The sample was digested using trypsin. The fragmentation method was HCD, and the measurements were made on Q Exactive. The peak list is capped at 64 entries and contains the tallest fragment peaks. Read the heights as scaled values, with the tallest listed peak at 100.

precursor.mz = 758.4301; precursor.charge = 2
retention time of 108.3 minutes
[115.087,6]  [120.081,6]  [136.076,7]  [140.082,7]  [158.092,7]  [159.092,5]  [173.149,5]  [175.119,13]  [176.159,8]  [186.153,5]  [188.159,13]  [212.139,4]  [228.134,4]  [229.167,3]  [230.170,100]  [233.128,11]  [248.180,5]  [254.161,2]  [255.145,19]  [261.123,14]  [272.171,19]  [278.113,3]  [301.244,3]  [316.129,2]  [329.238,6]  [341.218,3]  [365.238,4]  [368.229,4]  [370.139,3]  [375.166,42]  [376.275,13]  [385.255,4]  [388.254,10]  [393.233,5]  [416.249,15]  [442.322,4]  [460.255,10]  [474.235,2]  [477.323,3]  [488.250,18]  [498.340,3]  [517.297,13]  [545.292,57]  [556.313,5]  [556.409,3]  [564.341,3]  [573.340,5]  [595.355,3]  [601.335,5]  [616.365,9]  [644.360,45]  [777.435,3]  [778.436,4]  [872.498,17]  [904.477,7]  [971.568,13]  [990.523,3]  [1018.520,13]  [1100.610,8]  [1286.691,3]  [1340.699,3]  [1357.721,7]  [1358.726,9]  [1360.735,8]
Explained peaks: [(136.076, "Imm-Y"), (158.092, "y1-NH3"), (159.092, "Imm-W"), (175.119, "y1"), (228.134, "internal-NL"), (230.170, "tag ion"), (233.128, "internal-PY-CO"), (254.161, "y2-H2O"), (255.145, "y2-NH3"), (261.123, "internal-PY"), (272.171, "y2"), (278.113, "internal-YN"), (341.218, "internal-NLL"), (368.229, "y3-NH3"), (375.166, "internal-PYN"), (385.255, "y3"), (388.254, "a1"), (416.249, "b1"), (474.235, "internal-VPYN"), (488.250, "internal-PYNL"), (498.340, "y4"), (517.297, "a2"), (545.292, "b2"), (595.355, "y5-NH3"), (601.335, "internal-PYNLL"), (616.365, "a3"), (644.360, "b3"), (872.498, "y7"), (904.477, "b5"), (971.568, "y8"), (990.523, "a6"), (1018.520, "b6"), (1100.610, "y9")]
Best hit: [TMT6plex]-WEVPYNLLPR
Reliability: 99%
Calculated monoisotopic mass: 1514.8448 Da
Mass error: +0.5 ppm
Bonds covered: 8 of 9
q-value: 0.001
Neutral mass: 1514.846 Da
Order taken from the database: P4-Y5